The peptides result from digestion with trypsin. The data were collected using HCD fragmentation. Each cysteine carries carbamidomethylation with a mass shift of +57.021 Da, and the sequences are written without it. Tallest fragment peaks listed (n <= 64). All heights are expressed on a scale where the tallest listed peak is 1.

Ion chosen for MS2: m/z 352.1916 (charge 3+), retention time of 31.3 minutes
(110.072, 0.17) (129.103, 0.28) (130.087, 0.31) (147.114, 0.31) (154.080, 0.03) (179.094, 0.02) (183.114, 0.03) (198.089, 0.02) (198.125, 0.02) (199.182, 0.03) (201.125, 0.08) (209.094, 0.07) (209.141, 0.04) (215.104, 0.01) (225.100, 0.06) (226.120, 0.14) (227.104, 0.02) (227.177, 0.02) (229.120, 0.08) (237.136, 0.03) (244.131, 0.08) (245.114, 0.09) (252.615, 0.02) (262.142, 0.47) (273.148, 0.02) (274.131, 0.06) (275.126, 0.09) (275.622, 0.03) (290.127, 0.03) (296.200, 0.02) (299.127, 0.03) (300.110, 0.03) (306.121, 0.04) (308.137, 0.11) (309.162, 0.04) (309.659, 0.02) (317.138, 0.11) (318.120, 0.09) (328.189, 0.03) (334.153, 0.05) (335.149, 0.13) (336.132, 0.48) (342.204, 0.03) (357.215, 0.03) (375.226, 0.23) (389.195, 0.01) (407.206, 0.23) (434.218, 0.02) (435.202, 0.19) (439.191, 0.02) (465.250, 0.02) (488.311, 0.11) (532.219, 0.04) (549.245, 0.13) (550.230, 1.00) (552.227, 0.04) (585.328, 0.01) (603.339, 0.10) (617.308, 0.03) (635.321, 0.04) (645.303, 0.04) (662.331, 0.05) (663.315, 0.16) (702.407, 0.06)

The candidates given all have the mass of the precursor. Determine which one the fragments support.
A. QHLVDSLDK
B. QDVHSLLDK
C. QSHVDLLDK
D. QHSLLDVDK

Option C. Ion matches (b and y): 3 for A, 4 for B, 6 for C and 3 for D.

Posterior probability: 0.99
Ion assignments: {"y1": 147.114, "y2": 262.142, "y3": 375.226, "y4": 488.311, "y5": 603.339, "y6": 702.407, "y1-H2O": 129.103, "y1-NH3": 130.087, "y2-H2O": 244.131, "y2-NH3": 245.114, "y3-H2O": 357.215, "y5-H2O": 585.328, "b2-H2O": 198.089, "b3-H2O": 335.149, "b3-NH3": 336.132, "b4-H2O": 434.218, "b4-NH3": 435.202, "b5-H2O": 549.245, "b5-NH3": 550.230, "b5-H2O²⁺": 275.126, "b5-NH3²⁺": 275.622, "b6-H2O": 662.331, "b6-NH3": 663.315, "internal-LL-CO": 199.182, "internal-DL-CO": 201.125, "internal-HV-CO": 209.141, "internal-VD": 215.104, "internal-SH": 225.100, "internal-LL": 227.177, "internal-DL": 229.120, "internal-HV": 237.136, "internal-VDL": 328.189, "internal-DLL": 342.204, "internal-HVDL": 465.250, "imm(H)": 110.072}